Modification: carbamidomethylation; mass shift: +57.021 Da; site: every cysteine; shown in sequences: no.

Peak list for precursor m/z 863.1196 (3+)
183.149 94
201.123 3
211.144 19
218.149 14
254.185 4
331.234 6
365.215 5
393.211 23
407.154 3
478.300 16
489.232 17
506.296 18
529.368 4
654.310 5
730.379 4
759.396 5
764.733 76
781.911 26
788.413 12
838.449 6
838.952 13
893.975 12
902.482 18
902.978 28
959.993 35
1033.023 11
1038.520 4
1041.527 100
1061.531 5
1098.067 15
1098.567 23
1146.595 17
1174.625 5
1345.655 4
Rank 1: [-17.0265]-QLAPIYDQLGEAFKDRDDVVIAK (confidence 90%)
Molecular formula: C117H183N29O37; Calculated monoisotopic mass: 2586.3330 Da; Error: +1.5 ppm; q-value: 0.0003; Protein: Protein disulfide-isomerase (NEZAVI_LOCUS9495, A0A9P0HDX3); Location: 403-425; Species: Nezara viridula; Residues the ladder does not order: Q1-L2, G10-D18, A22-K23
Fragment ions: 1041.527 y18++, 183.149 internal PI-CO, 764.733 y20+++, 959.993 y17++, 902.978 y16++ isotope, 781.911 y14++, 393.211 b4, 1098.567 y19++ isotope, 211.144 internal PI, 902.482 y16++, 506.296 b5, 1146.595 y20++, 489.232 internal PIYD, 478.300 a5, 1098.067 y19++, 218.149 y2, 893.975 y16-NH3++, 788.413 y21+++, 331.234 y3, 838.449 y15++, 365.215 a4, 529.368 y5, 730.379 internal PIYDQL, 201.123 y2-NH3, 407.154 internal YDQ

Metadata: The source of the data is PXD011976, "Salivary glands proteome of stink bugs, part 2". Sampled organism(s): Nezara viridula. Digestion: trypsin. Mass spectrometer: Q Exactive Plus.